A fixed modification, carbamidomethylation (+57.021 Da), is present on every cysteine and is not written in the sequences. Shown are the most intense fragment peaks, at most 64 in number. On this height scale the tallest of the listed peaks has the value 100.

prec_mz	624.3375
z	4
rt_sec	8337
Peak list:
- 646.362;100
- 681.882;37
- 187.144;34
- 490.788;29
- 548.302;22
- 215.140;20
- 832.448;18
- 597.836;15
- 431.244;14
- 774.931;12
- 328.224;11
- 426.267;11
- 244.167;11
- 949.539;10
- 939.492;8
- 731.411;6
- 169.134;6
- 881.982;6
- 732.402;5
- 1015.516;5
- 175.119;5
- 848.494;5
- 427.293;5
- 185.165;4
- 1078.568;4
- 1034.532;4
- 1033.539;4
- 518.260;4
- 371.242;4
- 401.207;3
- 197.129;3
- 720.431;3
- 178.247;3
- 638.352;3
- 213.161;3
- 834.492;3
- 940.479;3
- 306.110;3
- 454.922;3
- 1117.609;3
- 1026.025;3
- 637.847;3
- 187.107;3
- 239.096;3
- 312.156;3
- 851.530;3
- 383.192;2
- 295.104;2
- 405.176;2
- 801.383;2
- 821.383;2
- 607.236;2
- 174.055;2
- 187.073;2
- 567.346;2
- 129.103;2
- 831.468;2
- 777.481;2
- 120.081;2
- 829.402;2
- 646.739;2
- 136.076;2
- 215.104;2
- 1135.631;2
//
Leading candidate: TILVW[Trp->Kynurenin]DVDSVAPVDEGPIGRPVR [90%]
Mods: oxidation to kynurenine on W5
Chemical formula: C111H180N30O35
Precursor error: -0.7 ppm
Backbone bonds with an ion: 16 of 22
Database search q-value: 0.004
Protein: Small ribosomal subunit protein RACK1 (rack-1, Q21215)
Peak assignments:
y1 175.119
y3 371.242
y8 851.530
y8^2+ 426.267
y9^2+ 490.788
y10^2+ 548.302
y11^2+ 597.836
y12^2+ 646.362
y12^3+ 431.244
y13^2+ 681.882
y13^3+ 454.922
y14^2+ 731.411
y15^2+ 774.931
y16^2+ 832.448
y17^2+ 881.982
y18^2+ 939.492
y19^2+ 1034.532
b2 215.140
b3 328.224
b4 427.293
b6 732.402
b7 831.468
y7-NH3 777.481
y8-NH3 834.492
y10-NH3 1078.568
y12-NH3^2+ 637.847
y19-NH3^2+ 1026.025
b2-H2O 197.129
b9-H2O 1015.516
a2 187.144
LV-CO internal 185.165
EG internal 187.073
SV internal 187.107
LV internal 213.161
DV internal 215.104
W[Trp->Kynurenin]D internal 306.110
PVD internal 312.156
APVD internal 383.192
VDSV internal 401.207
VW[Trp->Kynurenin]D internal 405.176
LVW[Trp->Kynurenin]D internal 518.260
y12-NH3^2+ isotope 638.352

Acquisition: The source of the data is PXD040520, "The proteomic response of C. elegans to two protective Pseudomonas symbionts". The sample derives from Caenorhabditis elegans. Conditions of this sample: material: whole body; genotype: wild type; treatment: Pseudomonas lurida MYb11; time: 12 h post L4 (young adult); medium: peptone-free medium plates. The peptides result from digestion with trypsin. Fragmentation by HCD; spectra measured on Orbitrap Fusion Lumos.